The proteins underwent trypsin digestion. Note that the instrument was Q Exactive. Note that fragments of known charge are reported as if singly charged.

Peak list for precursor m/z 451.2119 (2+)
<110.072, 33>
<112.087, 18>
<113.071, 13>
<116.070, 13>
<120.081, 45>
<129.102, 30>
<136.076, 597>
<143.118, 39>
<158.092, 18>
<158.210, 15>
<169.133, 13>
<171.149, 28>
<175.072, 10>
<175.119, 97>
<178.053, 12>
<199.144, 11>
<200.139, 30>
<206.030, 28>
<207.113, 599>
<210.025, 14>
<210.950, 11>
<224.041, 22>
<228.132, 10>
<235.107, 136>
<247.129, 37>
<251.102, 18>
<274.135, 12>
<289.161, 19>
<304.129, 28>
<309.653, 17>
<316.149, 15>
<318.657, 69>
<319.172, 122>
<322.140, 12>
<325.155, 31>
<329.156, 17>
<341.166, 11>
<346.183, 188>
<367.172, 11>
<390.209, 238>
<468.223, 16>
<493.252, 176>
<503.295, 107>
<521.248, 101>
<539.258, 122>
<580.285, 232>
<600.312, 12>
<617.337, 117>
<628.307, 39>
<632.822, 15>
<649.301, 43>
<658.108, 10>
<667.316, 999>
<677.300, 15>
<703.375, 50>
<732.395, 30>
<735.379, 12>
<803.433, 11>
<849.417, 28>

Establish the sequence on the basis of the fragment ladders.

With a charge of 2+, the precursor at m/z 451.2119 amounts to 900.409 Da as a neutral molecule.

y ions, from the C-terminus, starting at water plus a proton (19.018):
y1 175.119: +156.101 = R
y? 289.161: +114.042 = a mass that would fit N, or G + G
y? 346.183: +57.022 = G
y? 493.252: +147.069 = F
y? 580.285: +87.033 = S
y? 667.316: +87.031 = S
Gap between the last y ion and the whole peptide (MH+): 234.10 = perhaps A + Y, or F + S, or H + P (order unknown)

b series (read from the N-terminus; start 1.007, a proton):
b2 235.107: +234.100 = perhaps A + Y, or F + S, or H + P (order unknown)
b3 322.140: +87.033 = S

So far the sequence reads (234.100 Da)SSFG(114.042 Da)R, with masses in place of the unread parts.

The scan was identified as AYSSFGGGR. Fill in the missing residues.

AY accounts for the 234.100 gap (calc. 234.100).
GG accounts for the 114.042 gap (calc. 114.043).
Peptide mass: 900.409 Da (calculated).

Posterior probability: 99%
What each peak is: 175.119: y1; 289.161: y3; 346.183: y4; 493.252: y5; 247.129: y5++; 580.285: y6; 667.316: y7; 235.107: b2; 322.140: b3; 158.092: y1-NH3; 329.156: y4-NH3; 649.301: y7-H2O; 325.155: y7-H2O++; 304.129: b3-H2O; 207.113: a2; 175.072: int SS; 251.102: int YS; 112.087: imm. R-NH3; 120.081: imm. F; 136.076: imm. Y